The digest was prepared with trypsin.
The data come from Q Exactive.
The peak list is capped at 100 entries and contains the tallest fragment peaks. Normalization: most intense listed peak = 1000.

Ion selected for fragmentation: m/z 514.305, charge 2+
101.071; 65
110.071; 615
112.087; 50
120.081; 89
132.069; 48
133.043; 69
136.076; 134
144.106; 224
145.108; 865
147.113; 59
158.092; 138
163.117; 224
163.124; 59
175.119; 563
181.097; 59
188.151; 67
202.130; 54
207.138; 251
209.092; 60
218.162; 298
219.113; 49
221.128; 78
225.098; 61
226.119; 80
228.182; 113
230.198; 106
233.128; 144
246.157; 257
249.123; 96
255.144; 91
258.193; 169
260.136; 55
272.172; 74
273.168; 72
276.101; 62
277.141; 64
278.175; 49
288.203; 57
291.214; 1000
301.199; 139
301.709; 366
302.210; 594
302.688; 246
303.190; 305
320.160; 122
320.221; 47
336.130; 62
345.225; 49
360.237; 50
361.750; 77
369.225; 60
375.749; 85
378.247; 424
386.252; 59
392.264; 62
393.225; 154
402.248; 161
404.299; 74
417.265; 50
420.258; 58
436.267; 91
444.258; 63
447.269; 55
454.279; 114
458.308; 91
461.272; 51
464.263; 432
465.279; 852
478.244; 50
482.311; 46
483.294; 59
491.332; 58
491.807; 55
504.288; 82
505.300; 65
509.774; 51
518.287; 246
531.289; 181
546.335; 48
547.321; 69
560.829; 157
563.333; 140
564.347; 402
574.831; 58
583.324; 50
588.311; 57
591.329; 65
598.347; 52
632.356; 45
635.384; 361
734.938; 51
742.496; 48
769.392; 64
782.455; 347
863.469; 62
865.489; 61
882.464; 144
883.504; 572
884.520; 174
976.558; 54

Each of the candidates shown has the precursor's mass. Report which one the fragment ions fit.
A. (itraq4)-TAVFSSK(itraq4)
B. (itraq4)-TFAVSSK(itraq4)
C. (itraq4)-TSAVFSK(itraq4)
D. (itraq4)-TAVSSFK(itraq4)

Candidate B, (itraq4)-TFAVSSK(itraq4).

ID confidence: confident
Assignments: {"120.081": "F immonium", "145.108": "cleaved tag", "218.162": "a1", "246.157": "b1", "291.214": "y1", "360.237": "y2-H2O", "378.247": "y2", "393.225": "b2", "436.267": "a3", "447.269": "y3-H2O", "464.263": "b3", "465.279": "y3", "505.300": "precursor-H2O++", "546.335": "y4-H2O", "547.321": "y4-NH3", "563.333": "b4", "564.347": "y4", "632.356": "b5-H2O", "635.384": "y5", "782.455": "y6"}